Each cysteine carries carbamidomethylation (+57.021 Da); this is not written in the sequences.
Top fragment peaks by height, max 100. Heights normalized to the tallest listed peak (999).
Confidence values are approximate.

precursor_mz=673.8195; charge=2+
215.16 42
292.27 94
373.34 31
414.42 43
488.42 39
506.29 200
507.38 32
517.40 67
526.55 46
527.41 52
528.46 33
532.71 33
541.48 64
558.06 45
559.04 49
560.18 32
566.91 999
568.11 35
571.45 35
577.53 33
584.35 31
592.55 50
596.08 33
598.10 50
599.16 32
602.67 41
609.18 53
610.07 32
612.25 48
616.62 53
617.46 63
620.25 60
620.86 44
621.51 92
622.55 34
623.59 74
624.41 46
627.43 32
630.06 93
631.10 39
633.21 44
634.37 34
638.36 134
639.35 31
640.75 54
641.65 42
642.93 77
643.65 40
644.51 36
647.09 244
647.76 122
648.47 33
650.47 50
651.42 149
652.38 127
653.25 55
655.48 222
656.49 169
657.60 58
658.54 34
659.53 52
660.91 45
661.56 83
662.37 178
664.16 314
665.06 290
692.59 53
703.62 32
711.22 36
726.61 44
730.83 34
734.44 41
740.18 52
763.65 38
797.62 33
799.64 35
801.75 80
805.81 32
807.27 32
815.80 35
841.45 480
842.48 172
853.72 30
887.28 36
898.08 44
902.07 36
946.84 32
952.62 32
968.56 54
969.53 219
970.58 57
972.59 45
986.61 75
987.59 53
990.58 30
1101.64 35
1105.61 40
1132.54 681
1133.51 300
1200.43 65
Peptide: TIYQYGDMEVK, very high
Modified residues: none
Calculated monoisotopic mass: 1345.6224 Da
Bond coverage: 6 of 10
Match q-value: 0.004
Protein: Stathmin-3 (Stmn3, O70166)
Location: 33-43
Taxon: Mus musculus
Observed mass: 1345.624 Da
Interpreted peaks:
ion	m/z
y9++	566.91
y9	1132.54
y7	841.45
y9 isotope	1133.51
y8	969.53
y4 or b4	506.29
y7 isotope	842.48
b5-H2O	651.42
y5	621.51
y8 isotope	970.58
b8	972.59
b2	215.16
b9	1101.64
y5 isotope	622.55

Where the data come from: The sample is from Mus musculus. Conditions of this sample: run type: fraction series; material: brain; extract: whole proteome, in-gel tryptic digest; fraction: 11. Digestion of the proteins employed trypsin. Fragmentation was carried out by CID, with LTQ Orbitrap as the instrument. The fragment scans are low resolution (about ±0.5 m/z).